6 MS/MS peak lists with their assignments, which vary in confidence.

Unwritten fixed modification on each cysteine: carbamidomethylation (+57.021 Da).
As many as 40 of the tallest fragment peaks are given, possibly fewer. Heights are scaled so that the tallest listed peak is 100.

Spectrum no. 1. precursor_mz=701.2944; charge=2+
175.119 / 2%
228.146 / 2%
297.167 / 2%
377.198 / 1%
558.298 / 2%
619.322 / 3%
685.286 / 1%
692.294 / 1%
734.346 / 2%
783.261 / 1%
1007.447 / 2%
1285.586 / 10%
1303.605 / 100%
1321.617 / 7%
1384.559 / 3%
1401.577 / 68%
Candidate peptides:
#1 RAS[Phospho]SADDIEAMR, strong, 90%
PTMs: phosphorylation on S3 | Formula: C51H89N18O24PS | Monoisotopic mass: 1400.5755 Da | Bond coverage: 6 of 11 | Organism: Homo sapiens | Measured neutral mass: 1400.574 Da | Residues whose order the peaks leave open: R1-A2, S4-D6, I8-E9, A10-M11
Assigned peaks: {"175.119": "y1", "228.146": "b2", "297.167": "b3-98", "377.198": "y3", "619.322": "y5", "685.286": "b7-98", "692.294": "prec-18^2", "734.346": "y6", "783.261": "b7", "1007.447": "y9", "1401.577": "prec"}

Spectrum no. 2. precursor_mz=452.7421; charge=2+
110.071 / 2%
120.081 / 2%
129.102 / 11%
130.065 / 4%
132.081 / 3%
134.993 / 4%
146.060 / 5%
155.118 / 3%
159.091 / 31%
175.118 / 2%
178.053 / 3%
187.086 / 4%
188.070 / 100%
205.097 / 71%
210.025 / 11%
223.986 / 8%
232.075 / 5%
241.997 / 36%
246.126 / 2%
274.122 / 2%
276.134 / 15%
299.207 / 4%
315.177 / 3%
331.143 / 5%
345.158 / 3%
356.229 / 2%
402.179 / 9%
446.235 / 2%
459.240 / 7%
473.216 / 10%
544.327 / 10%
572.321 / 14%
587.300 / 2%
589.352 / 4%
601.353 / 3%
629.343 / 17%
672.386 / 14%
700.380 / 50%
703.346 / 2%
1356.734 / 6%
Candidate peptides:
#1 KVACIGAW, strong, 90%
PTMs: only the fixed ones | Formula: C41H65N11O10S | Monoisotopic mass: 903.4637 Da | Bond coverage: 5 of 7 | Measured neutral mass: 903.470 Da | Residues whose order the peaks leave open: K1-A3
Assigned peaks: {"159.091": "immonium W", "187.086": "y1-18", "205.097": "y1", "232.075": "AC internal", "246.126": "CI-28 internal", "274.122": "CI internal", "276.134": "y2", "299.207": "b3", "315.177": "b6^2", "331.143": "VAC internal", "345.158": "ACI internal", "402.179": "ACIG internal", "446.235": "y4", "459.240": "b4", "544.327": "a5", "572.321": "b5", "629.343": "b6", "672.386": "a7", "700.380": "b7"}

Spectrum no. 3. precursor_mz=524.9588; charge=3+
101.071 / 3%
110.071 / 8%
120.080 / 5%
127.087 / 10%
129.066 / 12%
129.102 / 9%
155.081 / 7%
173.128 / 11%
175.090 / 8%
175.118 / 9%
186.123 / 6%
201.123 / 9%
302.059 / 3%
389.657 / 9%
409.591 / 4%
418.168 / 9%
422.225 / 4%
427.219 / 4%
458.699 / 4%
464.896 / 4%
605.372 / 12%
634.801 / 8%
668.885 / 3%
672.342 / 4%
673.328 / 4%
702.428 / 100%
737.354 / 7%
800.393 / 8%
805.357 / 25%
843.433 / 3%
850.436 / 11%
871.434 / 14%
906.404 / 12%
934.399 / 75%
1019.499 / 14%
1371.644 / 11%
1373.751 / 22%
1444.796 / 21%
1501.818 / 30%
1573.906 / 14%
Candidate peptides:
#1 AGATSR[Methyl]GGQAPGFLLR, moderate, 80%
Measured neutral mass: 1571.855 Da
Assigned peaks: {"101.071": "a2", "120.080": "immonium F", "127.087": "PG-28 internal", "129.066": "b2", "155.081": "PG internal", "175.118": "y1", "427.219": "b10-18^2", "605.372": "y5", "672.342": "b8", "702.428": "y6", "800.393": "b9", "843.433": "a10", "871.434": "b10", "1373.751": "y13", "1444.796": "y14", "1501.818": "y15"}

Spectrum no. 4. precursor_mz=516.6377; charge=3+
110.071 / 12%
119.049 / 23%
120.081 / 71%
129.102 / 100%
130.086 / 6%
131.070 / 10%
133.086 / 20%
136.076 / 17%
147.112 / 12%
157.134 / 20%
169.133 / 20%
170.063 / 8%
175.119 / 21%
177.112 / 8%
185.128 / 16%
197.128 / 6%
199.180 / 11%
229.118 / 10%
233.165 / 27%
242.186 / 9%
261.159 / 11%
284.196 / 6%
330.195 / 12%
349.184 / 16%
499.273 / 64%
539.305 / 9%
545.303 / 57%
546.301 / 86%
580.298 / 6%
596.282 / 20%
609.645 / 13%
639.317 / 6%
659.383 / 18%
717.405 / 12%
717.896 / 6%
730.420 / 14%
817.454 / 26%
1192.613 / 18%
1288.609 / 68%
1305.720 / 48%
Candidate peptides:
#1 IKLDLFSALGDAKR via the M+1 peak, very strong, 99%
PTMs: none | Formula: C70H119N19O20 | Monoisotopic mass: 1545.8879 Da | Bond coverage: 8 of 13 | Organism: Homo sapiens | Measured neutral mass: 1546.891 Da (M+1 peak) | Residues whose order the peaks leave open: L3-D4, L5-F6, G10-K13
Assigned peaks: {"120.081": "immonium F", "169.133": "b3-18^2", "175.119": "y1", "242.186": "b2", "330.195": "y6^2", "539.305": "y10^2", "546.301": "y5", "659.383": "y6", "717.405": "y13^2", "730.420": "y7", "817.454": "y8", "1305.720": "y12"}

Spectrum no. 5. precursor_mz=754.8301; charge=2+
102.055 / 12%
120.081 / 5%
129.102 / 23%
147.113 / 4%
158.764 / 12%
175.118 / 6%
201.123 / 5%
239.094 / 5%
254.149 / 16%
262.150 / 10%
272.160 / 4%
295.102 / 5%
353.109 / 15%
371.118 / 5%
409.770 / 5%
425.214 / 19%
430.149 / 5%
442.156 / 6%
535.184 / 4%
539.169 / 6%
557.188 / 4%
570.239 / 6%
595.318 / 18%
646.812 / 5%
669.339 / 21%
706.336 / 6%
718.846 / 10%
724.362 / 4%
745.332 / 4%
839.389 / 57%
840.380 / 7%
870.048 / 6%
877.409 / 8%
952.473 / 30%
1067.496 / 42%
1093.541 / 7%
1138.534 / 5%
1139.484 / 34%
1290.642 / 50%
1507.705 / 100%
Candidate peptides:
#1 N[Ammonia-loss]GSEADIDEGLYSR, moderate, 70%
Measured neutral mass: 1507.646 Da
Assigned peaks: {"102.055": "immonium E", "175.118": "y1", "262.150": "y2", "353.109": "b4-18", "371.118": "b4", "425.214": "y3", "442.156": "b5", "539.169": "b6-18", "557.188": "b6", "595.318": "y5", "724.362": "y6", "839.389": "y7", "952.473": "y8", "1067.496": "y9", "1138.534": "y10"}

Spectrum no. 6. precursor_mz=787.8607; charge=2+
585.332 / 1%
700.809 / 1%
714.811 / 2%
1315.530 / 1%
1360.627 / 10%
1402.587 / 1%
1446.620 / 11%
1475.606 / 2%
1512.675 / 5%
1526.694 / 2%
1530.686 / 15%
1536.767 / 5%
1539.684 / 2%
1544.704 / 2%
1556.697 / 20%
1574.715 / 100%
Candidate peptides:
#1 KNQS[Phospho]GTM[Oxidation]FRPGQK, very weak, 30%
#2 KNQSGT[Phospho]M[Oxidation]FRPGQK, very weak, 15%
Measured neutral mass: 1573.707 Da
Assigned peaks under the best match: {"714.811": "b12^2", "1315.530": "y11-17", "1446.620": "y12", "1574.715": "prec"}

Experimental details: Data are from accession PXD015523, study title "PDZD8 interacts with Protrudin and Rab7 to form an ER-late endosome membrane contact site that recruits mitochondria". The sample derives from Homo sapiens. The study identifies interaction partners of the ER protein PDZD8 and of Protrudin (ZFYVE27) to characterise an ER–late endosome membrane contact site. Endogenous proteins were immunoprecipitated from crosslinked HCT116 cells with anti-PDZD8 or anti-Protrudin antibodies, or without antibody as control, in three biological replicates each, and analysed by label-free mass spectrometry. Digestion enzyme: trypsin. Which instrument? Q Exactive Plus. Fragment m/z values are singly charged equivalents where a charge could be assigned, and as recorded otherwise.